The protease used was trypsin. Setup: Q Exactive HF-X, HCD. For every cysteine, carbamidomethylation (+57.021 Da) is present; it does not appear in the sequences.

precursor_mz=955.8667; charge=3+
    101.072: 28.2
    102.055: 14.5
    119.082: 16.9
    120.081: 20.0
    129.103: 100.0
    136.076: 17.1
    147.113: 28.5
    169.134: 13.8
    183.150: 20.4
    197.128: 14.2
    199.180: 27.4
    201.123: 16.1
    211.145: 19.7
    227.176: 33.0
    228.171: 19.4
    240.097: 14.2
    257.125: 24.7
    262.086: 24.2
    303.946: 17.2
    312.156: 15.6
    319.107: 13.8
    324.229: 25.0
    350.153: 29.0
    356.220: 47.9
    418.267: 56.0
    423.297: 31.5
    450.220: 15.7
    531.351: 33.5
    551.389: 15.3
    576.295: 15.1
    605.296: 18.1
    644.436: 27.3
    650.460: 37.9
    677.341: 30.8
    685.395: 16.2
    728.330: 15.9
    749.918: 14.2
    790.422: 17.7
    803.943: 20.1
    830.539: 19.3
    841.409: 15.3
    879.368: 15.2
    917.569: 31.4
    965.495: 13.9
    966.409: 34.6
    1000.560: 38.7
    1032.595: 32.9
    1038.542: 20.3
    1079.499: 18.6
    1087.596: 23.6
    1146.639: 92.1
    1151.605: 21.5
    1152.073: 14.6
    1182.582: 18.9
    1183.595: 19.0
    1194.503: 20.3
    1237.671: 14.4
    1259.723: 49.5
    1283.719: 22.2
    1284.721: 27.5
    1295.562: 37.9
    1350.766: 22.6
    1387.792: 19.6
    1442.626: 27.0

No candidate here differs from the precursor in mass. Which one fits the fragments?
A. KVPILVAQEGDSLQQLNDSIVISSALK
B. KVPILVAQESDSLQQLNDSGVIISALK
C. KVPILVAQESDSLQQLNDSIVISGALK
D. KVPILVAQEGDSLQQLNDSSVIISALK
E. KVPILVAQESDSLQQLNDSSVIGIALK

D fits best. Series b and y, matched ions: 14 for A, 7 for B, 4 for C, 16 for D and 4 for E.

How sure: secure, 99%
Annotated peaks: y1 (147.11) | y4 (418.27) | y5 (531.35) | y6 (644.44) | y8 (830.54) | y9 (917.57) | y10 (1032.60) | y11 (1146.64) | y12 (1259.72) | y13 (1387.79) | b2 (228.17) | b5 (551.39) | b6 (650.46) | b12 (1237.67) | b13 (1350.77) | b15++ (803.94) | y1-H2O (129.10) | y4-NH3++ (201.12) | y13-H2O++ (685.40) | y14-NH3++ (749.92) | b2-NH3 (211.15) | int(PIL) (324.23) | int(VPIL) (423.30) | imm(Q) (101.07) | imm(E) (102.06)
Probably co-isolated: TCGFDFGGNIIMFSTDK, 2+, precursor 955.42. Ions: b2 (262.09) | b3 (319.11) | y4 (450.22) | y6 (728.33) | y7 (841.41) | y11 (1182.58)